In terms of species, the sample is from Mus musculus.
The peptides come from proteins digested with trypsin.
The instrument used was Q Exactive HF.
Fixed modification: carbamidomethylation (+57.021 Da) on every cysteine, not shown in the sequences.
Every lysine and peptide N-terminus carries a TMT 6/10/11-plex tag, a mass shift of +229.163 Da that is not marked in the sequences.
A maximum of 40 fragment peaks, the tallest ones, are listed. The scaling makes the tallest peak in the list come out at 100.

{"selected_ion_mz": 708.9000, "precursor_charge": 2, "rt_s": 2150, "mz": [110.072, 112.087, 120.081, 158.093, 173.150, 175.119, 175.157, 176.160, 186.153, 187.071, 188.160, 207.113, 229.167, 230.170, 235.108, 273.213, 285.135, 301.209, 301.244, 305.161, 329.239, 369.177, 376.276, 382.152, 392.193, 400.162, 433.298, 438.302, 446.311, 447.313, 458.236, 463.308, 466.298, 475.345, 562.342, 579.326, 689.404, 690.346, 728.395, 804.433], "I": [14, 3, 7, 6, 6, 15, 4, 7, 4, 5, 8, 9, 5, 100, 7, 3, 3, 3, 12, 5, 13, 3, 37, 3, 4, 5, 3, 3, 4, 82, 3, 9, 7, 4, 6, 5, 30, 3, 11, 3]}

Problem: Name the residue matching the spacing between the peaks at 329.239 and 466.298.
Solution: With a residue mass of 137.059, histidine (H) matches the gap of 137.059.

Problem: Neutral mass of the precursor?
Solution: Mass (neutral) 1415.785 Da, computed as (m/z − 1.00728) × 2.

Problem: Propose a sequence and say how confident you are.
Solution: VHFDPESK, confident, 99%

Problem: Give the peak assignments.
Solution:
110.072: imm(H)
120.081: imm(F)
230.170: whole tag
301.244: a1
329.239: b1
376.276: y1
400.162: HFD internal
438.302: a2
463.308: y2
466.298: b2
689.404: y4
728.395: b4
804.433: y5

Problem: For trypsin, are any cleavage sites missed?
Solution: No, none.

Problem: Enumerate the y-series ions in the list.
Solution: y1, y2, y4 and y5.

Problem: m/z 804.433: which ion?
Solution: The peak at m/z 804.433 is the ion y5, which here means the last 5 residues (DPESK), charge 1+.

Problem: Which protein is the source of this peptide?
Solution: Elongation factor G, mitochondrial (Gfm1, Q8K0D5), residues 482 to 489.